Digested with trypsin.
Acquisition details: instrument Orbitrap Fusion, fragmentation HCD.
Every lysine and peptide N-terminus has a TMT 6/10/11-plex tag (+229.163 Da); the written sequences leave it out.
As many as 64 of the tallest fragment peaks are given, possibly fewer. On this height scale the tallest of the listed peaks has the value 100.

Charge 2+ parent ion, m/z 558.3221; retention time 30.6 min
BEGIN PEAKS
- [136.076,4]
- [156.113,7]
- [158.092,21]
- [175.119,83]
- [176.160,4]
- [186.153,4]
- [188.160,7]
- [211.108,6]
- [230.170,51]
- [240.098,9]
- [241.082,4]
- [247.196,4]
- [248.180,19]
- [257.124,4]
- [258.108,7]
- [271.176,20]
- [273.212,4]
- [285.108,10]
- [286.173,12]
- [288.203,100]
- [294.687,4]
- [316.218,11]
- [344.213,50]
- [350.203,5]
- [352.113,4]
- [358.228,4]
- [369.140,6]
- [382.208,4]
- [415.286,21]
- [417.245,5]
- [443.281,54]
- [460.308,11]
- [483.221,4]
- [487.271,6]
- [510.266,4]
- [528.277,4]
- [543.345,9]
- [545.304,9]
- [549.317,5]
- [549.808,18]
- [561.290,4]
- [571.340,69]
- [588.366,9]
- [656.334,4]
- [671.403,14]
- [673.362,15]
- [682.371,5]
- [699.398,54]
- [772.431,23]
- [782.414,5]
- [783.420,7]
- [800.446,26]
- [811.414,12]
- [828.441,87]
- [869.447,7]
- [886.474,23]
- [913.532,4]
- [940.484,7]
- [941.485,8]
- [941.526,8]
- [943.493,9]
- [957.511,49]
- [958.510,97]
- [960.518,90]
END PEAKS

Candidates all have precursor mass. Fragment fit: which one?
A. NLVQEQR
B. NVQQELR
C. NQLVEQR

Answer: B
Ion types: b and y; matched: 4 for A, 12 for B and 4 for C.

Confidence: very high
Peak labels: y1-NH3 at 158.09, y1 at 175.12, cleaved tag at 230.17, QE-H2O internal at 240.10, QQ internal at 257.12, QE internal at 258.11, y2-NH3 at 271.18, y2 at 288.20, a1 at 316.22, b1 at 344.21, a2 at 415.29, y3 at 417.25, b2 at 443.28, y4-NH3 at 528.28, a3 at 543.35, y4 at 545.30, p-H2O++ at 549.32, p-NH3++ at 549.81, b3 at 571.34, y5-NH3 at 656.33, a4 at 671.40, y5 at 673.36, b4-NH3 at 682.37, b4 at 699.40, y6 at 772.43, a5 at 800.45, b5-NH3 at 811.41, b5 at 828.44, a6 at 913.53, b6 at 941.53